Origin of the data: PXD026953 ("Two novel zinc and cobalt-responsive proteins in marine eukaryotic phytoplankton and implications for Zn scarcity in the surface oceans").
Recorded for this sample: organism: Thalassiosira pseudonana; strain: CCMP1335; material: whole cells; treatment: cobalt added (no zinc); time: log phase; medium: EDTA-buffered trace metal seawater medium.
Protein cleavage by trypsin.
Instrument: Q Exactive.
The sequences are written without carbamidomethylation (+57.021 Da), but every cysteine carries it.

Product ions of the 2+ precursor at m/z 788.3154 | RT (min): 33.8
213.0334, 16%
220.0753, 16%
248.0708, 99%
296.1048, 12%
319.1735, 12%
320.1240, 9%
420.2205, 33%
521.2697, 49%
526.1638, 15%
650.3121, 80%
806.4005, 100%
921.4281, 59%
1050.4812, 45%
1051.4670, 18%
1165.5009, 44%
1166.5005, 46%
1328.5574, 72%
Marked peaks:
mz,ion
319.1735,y3 +SGR
420.2205,y4 +T
521.2697,y5 +T
650.3121,y6 +E
806.4005,y8 +GV
921.4281,y9 +D
1050.4812,y10 +E
1165.5009,y11 +D
1328.5574,y12 +Y
248.0708,b2 +SC
526.1638,b4 +YD
220.0753,a2
1166.5005,y11 iso1
Suggested sequence: SCYDEDGVETTSGR
Reliability: secure
Molecular formula: C61H94N18O29S | Calculated monoisotopic mass: 1574.6155 Da | Precursor mass error: +0.5 ppm | Share of listed intensity explained: 92% | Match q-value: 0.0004 | Source protein: SSD domain-containing protein (THAPSDRAFT_21161, B8BTM9) | Protein positions: 862-875 | Stretches of unproven order: S1-C2, G7-V8, S12-R14